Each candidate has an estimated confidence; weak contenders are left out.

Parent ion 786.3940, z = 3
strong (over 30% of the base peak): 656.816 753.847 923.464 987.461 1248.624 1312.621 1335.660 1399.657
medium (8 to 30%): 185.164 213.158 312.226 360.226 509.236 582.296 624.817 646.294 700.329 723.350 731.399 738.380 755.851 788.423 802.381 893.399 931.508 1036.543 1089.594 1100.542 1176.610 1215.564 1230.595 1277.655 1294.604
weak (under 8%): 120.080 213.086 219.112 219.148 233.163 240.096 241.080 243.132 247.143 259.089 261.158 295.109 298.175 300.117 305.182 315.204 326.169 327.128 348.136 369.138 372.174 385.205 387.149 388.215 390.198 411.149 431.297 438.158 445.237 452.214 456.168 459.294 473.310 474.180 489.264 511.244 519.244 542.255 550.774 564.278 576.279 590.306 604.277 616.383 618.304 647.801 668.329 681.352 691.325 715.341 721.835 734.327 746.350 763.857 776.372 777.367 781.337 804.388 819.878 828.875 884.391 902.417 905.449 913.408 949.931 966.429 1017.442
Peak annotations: 305.18 y3 +GTK | 452.21 y4 +M[Oxidation] | 509.24 y5 +G | 646.29 y6 +H | 802.38 y8 +GV | 987.46 y10 +GQ | 1100.54 y11 +I | 550.77 y11²⁺ | 1215.56 y12 +D | 1312.62 y13 +P | 656.82 y13²⁺ | 1399.66 y14 +S | 700.33 y14²⁺ | 828.88 y16²⁺ +EQ | 893.40 y17²⁺ +E | 949.93 y18²⁺ +I | 213.16 b2 +VL | 312.23 b3 +V | 459.29 b4 +F | 388.22 y4-CH4SO | 445.24 y5-CH4SO | 582.30 y6-CH4SO | 738.38 y8-CH4SO | 913.41 y9-NH3 | 923.46 y10-CH4SO | 1036.54 y11-CH4SO | 1248.62 y13-CH4SO | 1294.60 y13-H2O | 624.82 y13-CH4SO²⁺ | 647.80 y13-H2O²⁺ | 1335.66 y14-CH4SO | 668.33 y14-CH4SO²⁺ | 691.33 y14-H2O²⁺ | 755.85 y15-NH3²⁺ | 819.88 y16-H2O²⁺ | 884.39 y17-H2O²⁺ | 185.16 a2 | 431.30 a4 | 213.09 PD internal | 219.15 VF-CO internal | 233.16 FI-CO internal | 241.08 EE-H2O internal | 243.13 IE internal | 247.14 VF internal | 259.09 EE internal | 261.16 FI internal | 300.12 SPD internal | 326.17 PDI internal | 360.23 LVF internal | 369.14 EEQ-H2O internal | 372.17 IEE internal | 387.15 EEQ internal | 390.20 FIE internal | 473.31 LVFI internal | 474.18 EEQS internal | 489.26 VFIE internal | 519.24 FIEE internal | 120.08 immonium F
Proposed peptide: VLVFIEEQSPDIGQGVHGM[Oxidation]GTK
Estimated confidence: 99%
Chemical formula: C103H165N27O34S
Matched intensity: 74%
Bonds covered: 15 of 21
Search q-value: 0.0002
Measured neutral mass: 2356.160 Da
Residues whose order the peaks leave open: V1-L2, E7-Q8, G13-Q14, G15-V16, G20-K22

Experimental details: Species of origin: Polytomella sp. SAG 198.80. The protease used was trypsin. Source instrument: Q Exactive HF.